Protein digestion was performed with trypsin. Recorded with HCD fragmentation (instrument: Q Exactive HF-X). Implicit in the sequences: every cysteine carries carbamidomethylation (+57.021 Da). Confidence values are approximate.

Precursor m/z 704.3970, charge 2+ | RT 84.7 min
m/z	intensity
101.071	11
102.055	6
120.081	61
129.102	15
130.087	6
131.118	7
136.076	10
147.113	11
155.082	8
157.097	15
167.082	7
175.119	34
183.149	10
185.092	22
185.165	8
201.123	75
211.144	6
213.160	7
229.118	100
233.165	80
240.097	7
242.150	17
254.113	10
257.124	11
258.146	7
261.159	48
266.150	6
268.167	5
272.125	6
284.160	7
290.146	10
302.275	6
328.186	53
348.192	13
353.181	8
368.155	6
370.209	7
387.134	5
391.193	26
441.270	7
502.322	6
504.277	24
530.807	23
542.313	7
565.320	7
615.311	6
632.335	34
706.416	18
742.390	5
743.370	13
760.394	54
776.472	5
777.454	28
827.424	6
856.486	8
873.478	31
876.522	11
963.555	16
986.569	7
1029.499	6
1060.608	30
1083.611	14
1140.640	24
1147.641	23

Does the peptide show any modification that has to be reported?
Yes, it has deamidation on Q12.

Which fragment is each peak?
y1	147.113
y4	502.322
y6	706.416
y7	777.454
y8	876.522
y9	963.555
y10	1060.608
y10^2	530.807
y11	1147.641
b2	261.159
b3	348.192
y1-H2O	129.102
y1-NH3	130.087
y2-H2O	258.146
y11-H2O^2	565.320
a2	233.165
SPS-H2O internal	254.113
PSV-H2O internal	266.150
SPS internal	272.125
PSV internal	284.160
imm(F)	120.081

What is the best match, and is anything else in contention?
FLSPSVAGFLLQ[Deamidated]K
Reliability: confident
Not ruled out: none in contention

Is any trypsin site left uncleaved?
It has none.